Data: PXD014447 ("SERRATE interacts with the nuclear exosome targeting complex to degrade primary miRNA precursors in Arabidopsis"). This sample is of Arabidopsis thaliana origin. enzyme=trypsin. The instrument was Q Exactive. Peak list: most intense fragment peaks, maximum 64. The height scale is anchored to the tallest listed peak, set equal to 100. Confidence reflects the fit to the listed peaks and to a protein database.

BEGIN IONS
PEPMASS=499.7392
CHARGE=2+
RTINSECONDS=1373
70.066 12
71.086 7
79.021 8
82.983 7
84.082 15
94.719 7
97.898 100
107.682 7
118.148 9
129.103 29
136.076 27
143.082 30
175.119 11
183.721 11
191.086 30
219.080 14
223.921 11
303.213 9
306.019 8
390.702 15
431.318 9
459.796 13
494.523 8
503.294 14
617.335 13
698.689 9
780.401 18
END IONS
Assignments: 175.119 -> y1; 303.213 -> y2; 503.294 -> y4; 617.335 -> y5; 780.401 -> y6; 390.702 -> y6++; 219.080 -> b2; 191.086 -> a2; 84.082 -> immonium K-NH3; 136.076 -> immonium Y
Suggested sequence: SMYNAEKR
ID confidence: 99%
Chemical formula: C41H67N13O14S
Precursor error: -1.3 ppm
Explained intensity: 37%
Cleavages seen: 5 of 7
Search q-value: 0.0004
Neutral mass: 997.464 Da